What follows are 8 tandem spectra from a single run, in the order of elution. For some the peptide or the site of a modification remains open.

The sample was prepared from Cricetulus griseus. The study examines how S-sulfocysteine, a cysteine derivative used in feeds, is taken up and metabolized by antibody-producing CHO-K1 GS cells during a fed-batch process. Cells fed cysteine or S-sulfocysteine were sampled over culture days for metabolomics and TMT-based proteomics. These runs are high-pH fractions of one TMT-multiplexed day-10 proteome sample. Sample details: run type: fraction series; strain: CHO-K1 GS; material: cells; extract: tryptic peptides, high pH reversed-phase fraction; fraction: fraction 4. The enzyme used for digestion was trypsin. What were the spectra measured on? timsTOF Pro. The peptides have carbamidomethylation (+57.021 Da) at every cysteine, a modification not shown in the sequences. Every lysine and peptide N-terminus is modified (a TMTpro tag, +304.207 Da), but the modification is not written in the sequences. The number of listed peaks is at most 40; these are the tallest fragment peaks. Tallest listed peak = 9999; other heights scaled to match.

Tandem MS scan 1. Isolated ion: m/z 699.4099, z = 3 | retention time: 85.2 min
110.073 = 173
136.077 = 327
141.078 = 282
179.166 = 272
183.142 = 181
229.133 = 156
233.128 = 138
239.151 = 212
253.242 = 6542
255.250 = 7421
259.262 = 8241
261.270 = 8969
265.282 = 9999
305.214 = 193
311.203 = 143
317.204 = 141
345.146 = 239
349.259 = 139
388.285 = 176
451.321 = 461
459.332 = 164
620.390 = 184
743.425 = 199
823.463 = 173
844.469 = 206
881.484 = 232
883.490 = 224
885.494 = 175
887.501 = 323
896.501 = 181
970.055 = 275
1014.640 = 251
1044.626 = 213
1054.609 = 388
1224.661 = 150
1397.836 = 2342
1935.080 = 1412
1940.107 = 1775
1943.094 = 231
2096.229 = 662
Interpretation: SMSKPLTYEK 0.65
Identified fragments: Y immonium at 136.077, whole tag at 305.214, y1 at 451.321, y3 at 743.425, b9^2+ at 823.463, y4 at 844.469, y6 at 1054.609, p at 2096.229

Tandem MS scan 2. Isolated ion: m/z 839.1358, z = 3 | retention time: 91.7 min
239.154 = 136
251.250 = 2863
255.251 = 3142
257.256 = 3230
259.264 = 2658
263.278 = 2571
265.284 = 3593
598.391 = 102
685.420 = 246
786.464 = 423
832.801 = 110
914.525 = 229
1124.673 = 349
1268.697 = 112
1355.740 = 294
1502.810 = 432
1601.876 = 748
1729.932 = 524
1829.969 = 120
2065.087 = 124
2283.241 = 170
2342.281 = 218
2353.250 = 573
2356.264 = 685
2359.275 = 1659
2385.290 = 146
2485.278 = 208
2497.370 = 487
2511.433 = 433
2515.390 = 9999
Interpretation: SANKN[Deamidated]GSSFVQTSFK 0.75; else SAN[Deamidated]KNGSSFVQTSFK 0.10
The fragments leave the site open.
Identified fragments for the leading candidate: y2 at 598.391, y3 at 685.420, y4 at 786.464, y5 at 914.525, b7 at 1268.697, b8 at 1355.740, b9 at 1502.810, b10 at 1601.876, b11 at 1729.932, b14 at 2065.087, p at 2515.390

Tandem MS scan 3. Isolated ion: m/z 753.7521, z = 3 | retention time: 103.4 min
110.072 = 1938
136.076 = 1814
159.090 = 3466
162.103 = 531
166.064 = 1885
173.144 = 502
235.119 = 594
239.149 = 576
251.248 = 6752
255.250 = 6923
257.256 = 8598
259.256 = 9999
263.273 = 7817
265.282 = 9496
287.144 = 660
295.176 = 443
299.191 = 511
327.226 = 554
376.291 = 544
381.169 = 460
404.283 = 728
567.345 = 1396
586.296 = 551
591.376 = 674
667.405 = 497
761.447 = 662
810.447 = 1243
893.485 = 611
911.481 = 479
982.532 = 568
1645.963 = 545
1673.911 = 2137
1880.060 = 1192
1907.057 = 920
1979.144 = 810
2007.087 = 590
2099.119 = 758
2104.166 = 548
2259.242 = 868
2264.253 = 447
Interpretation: VYWGTATTGKPHVAY 0.90
Calculated mass: 2258.2345 Da
Cleavage: one end was not made by the enzyme
Identified fragments: H immonium at 110.072, Y immonium at 136.076, W immonium at 159.090, a1 at 376.291, b1 at 404.283, b2 at 567.345, y5 at 586.296, b4 at 810.447, b5-H2O at 893.485, b6 at 982.532, p at 2259.242

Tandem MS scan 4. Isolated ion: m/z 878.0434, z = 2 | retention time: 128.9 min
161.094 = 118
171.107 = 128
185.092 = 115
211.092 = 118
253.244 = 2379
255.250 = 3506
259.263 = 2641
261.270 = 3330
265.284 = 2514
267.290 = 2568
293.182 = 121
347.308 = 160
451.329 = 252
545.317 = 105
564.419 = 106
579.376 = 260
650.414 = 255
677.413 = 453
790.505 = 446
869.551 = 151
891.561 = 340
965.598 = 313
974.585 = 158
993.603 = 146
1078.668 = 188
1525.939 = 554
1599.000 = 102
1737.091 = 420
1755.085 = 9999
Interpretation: ATSLITTLAQK 0.85
Calculated mass: 1754.0799 Da
Cleavage: one end was not made by the enzyme
Identified fragments: y2 at 579.376, y3 at 650.414, b4 at 677.413, b5 at 790.505, p-NH3^2+ at 869.551, b6 at 891.561, y6 at 965.598, b7-H2O at 974.585, y7 at 1078.668, p at 1755.085

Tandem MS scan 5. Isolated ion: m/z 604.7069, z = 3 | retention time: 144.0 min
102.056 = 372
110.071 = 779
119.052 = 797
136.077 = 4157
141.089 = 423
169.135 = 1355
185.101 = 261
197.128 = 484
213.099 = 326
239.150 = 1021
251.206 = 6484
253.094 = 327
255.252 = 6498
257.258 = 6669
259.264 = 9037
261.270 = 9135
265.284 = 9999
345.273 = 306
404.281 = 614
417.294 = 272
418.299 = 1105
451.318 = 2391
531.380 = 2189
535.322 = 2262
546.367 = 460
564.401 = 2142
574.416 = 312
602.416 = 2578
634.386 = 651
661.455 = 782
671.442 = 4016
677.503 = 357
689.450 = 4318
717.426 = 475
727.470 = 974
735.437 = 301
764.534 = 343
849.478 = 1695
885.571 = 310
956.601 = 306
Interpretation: LLASPVAEYLK 0.99
Calculated mass: 1811.1054 Da
Protein's organism: Cricetulus griseus
Cleavage: one end was not made by the enzyme
Identified fragments: E immonium at 102.056, Y immonium at 136.077, b1 at 418.299, y1 at 451.318, b2 at 531.380, y2 at 564.401, a3 at 574.416, b3 at 602.416, a4 at 661.455, b4-H2O at 671.442, b4 at 689.450, y3 at 727.470, b6 at 885.571, b7 at 956.601

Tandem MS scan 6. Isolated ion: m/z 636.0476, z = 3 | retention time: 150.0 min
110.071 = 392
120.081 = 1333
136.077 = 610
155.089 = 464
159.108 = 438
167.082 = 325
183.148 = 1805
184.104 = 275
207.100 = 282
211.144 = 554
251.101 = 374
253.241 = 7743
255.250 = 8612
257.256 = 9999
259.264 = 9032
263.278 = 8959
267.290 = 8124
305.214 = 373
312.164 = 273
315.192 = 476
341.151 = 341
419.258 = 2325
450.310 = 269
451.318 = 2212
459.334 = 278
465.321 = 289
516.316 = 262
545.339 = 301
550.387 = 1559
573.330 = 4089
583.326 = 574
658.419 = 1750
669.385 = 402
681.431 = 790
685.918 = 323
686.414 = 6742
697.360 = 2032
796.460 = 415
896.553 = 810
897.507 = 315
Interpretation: NPGLPLLTDMVK 0.99
Calculated mass: 1905.1255 Da
Cleavage: one end was not made by the enzyme
Identified fragments: whole tag at 305.214, b1 at 419.258, y1 at 451.318, b2 at 516.316, a3 at 545.339, y2 at 550.387, b3 at 573.330, a4 at 658.419, b4-NH3 at 669.385, y3 at 681.431, b4 at 686.414, y4 at 796.460, b6 at 896.553, y5 at 897.507

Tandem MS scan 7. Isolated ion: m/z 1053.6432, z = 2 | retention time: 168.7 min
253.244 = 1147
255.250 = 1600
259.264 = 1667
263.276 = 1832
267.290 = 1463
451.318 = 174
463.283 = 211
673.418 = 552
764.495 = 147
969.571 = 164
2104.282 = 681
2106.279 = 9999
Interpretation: SAPLPQAIFLELAK 0.90
Calculated mass: 2105.2746 Da
Cleavage: one end was not made by the enzyme
Identified fragments: y1 at 451.318, b2 at 463.283, b4 at 673.418, y4 at 764.495, b7 at 969.571, p at 2106.279

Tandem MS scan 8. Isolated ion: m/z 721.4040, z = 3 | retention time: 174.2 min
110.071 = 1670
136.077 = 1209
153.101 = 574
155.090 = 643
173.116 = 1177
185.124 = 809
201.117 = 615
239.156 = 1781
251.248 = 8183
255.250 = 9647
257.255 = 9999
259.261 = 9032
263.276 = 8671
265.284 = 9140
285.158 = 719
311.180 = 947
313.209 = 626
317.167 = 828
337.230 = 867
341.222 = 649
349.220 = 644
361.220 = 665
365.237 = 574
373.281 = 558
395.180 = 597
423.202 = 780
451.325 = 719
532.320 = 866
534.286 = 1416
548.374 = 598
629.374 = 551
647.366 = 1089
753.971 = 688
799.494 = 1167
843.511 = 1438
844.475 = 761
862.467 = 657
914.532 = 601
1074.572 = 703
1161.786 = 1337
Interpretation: NDLQSLLCATLQNVLR 0.85
Calculated mass: 2161.1850 Da
Cleavage: one end was not made by the enzyme
Identified fragments: b2 at 534.286, y5 at 629.374, b3 at 647.366, y7 at 843.511, b5 at 862.467, y8 at 914.532, y9 at 1074.572